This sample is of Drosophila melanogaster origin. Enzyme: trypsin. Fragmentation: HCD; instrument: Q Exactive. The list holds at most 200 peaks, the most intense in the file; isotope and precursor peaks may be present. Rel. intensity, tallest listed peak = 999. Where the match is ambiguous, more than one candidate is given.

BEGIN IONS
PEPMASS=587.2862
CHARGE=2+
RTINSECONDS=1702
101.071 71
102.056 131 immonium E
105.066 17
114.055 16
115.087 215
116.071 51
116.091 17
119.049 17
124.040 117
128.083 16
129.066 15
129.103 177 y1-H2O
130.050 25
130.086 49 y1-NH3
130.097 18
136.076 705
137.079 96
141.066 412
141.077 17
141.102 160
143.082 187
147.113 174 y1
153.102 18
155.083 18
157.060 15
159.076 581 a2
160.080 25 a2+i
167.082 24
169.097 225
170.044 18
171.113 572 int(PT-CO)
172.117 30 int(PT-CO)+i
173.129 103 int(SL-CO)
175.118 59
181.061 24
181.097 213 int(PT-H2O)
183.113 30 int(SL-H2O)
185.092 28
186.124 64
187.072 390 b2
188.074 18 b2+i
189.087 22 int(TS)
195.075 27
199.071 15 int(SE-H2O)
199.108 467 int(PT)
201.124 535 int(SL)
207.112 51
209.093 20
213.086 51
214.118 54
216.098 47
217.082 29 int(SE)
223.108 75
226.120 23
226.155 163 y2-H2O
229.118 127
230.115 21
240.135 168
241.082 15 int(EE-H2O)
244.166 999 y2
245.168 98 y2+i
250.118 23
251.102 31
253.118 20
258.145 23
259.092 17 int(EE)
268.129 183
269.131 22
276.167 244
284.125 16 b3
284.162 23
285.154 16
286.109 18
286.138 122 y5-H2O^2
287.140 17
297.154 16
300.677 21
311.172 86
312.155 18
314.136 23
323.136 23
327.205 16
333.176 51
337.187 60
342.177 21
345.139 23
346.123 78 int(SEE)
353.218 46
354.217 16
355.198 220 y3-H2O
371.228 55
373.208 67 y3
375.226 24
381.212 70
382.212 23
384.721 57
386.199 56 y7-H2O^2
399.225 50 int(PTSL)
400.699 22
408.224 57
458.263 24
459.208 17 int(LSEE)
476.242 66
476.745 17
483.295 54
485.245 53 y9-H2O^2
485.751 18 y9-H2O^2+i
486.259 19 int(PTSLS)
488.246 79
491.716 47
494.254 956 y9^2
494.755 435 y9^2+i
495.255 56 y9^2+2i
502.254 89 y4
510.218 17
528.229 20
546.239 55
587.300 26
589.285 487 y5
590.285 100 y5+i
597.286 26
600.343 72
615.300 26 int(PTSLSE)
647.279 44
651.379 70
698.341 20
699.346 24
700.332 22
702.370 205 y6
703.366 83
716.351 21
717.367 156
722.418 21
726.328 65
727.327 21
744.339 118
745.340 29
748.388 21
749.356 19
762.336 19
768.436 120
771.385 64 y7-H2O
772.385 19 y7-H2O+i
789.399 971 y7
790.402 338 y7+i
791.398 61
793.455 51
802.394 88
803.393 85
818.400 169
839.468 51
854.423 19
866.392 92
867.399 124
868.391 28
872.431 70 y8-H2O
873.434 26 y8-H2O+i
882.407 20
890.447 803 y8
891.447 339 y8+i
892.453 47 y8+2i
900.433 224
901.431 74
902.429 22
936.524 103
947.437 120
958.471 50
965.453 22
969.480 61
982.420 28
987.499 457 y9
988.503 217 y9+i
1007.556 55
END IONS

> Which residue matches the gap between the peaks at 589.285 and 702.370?
The residue mass of leucine or isoleucine (L/I) is 113.084, which matches the gap of 113.085.

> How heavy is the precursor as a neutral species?
Taking the proton mass 1.00728 off the m/z and then multiplying by 2 gives 1172.558 Da.

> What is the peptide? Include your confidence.
GEPTSLSEEPK (almost certain, 99%)

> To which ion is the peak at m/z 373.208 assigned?
m/z 373.208 is y3: the last 3 residues (EPK), charge 1+.